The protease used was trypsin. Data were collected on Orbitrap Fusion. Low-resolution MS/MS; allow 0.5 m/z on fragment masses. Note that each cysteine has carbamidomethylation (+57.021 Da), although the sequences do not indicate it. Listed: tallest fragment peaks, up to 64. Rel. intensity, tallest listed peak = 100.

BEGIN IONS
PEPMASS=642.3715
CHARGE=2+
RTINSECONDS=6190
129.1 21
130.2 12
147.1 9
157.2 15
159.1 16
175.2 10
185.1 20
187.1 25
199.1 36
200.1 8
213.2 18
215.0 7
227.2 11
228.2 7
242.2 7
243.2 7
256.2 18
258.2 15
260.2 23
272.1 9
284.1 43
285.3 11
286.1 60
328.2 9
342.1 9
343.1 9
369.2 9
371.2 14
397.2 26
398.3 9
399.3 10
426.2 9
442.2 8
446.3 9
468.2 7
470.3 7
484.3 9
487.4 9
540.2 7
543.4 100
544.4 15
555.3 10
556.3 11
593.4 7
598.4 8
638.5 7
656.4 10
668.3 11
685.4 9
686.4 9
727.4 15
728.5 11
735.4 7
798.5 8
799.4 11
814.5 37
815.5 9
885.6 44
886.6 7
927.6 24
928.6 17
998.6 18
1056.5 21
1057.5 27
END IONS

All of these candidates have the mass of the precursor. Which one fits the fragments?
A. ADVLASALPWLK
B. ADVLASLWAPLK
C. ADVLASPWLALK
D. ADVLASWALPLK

Option A.

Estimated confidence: secure, 99%
Assignments: y1 at 147.1 | y2 at 260.2 | y3 at 446.3 | y4 at 543.4 | y5 at 656.4 | y6 at 727.4 | y7 at 814.5 | y8 at 885.6 | y9 at 998.6 | b2 at 187.1 | b3 at 286.1 | b4 at 399.3 | b5 at 470.3 | y1-H2O at 129.1 | y2-H2O at 242.2 | y5-H2O at 638.5 | a3 at 258.2 | a4 at 371.2 | y4 iso1 at 544.4 | y7 iso1 at 815.5 | y8 iso1 at 886.6